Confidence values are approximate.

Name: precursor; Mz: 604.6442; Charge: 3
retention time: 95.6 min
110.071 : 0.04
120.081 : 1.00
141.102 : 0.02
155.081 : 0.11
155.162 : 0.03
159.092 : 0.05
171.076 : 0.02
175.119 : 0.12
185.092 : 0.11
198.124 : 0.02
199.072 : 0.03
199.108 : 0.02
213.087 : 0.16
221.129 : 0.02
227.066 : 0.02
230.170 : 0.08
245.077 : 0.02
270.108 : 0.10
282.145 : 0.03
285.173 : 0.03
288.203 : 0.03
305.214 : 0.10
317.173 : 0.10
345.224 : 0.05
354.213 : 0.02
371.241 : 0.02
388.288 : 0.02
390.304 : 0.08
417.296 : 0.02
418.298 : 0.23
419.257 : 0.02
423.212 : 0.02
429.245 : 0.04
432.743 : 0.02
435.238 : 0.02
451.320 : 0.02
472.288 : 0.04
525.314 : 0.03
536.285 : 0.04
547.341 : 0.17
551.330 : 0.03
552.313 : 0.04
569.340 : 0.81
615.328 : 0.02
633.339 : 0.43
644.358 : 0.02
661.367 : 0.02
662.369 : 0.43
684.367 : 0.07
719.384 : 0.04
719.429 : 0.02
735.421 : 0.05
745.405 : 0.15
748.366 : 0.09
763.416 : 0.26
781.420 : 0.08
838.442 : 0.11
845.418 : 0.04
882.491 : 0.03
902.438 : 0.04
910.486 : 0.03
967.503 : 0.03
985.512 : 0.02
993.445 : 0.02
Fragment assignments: 175.119 [y1], 288.203 [y2], 435.238 [y3], 536.285 [y4], 633.339 [y5], 317.173 [y5(2+)], 748.366 [y6], 845.418 [y7], 423.212 [y7(2+)], 902.438 [y8], 418.298 [b1], 547.341 [b2], 662.369 [b3], 763.416 [b4], 910.486 [b5], 967.503 [b6], 371.241 [y3-CH4SO], 472.288 [y4-CH4SO], 569.340 [y5-CH4SO], 615.328 [y5-H2O], 285.173 [y5-CH4SO(2+)], 684.367 [y6-CH4SO], 781.420 [y7-CH4SO], 838.442 [y8-CH4SO], 985.512 [y9-CH4SO], 644.358 [b3-H2O], 745.405 [b4-H2O], 390.304 [a1], 735.421 [a4], 882.491 [a5], 155.081 [int GP], 185.092 [int PD-CO], 199.108 [int PT], 213.087 [int PD], 227.066 [int ED-H2O], 245.077 [int ED], 270.108 [int GPD], 120.081 [imm(F)], 305.214 [tag ion]
Candidate: [TMTpro]-LEDTFGPDPTM[Oxidation]IR (confidence 99%)
Modified residues: a TMTpro tag on the N-terminus and oxidation on M11; Chemical formula: C73[13C]7H127N17[15N]2O26S; Calculated mass: 1810.9096 Da; Bond coverage: 12 of 12; Taxon: Homo sapiens; Observed mass: 1810.911 Da

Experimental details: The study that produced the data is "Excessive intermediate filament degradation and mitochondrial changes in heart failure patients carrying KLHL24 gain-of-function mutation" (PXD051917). Organism of origin: Homo sapiens. Digestion was done with trypsin. Instrument: Orbitrap Exploris 480, HCD.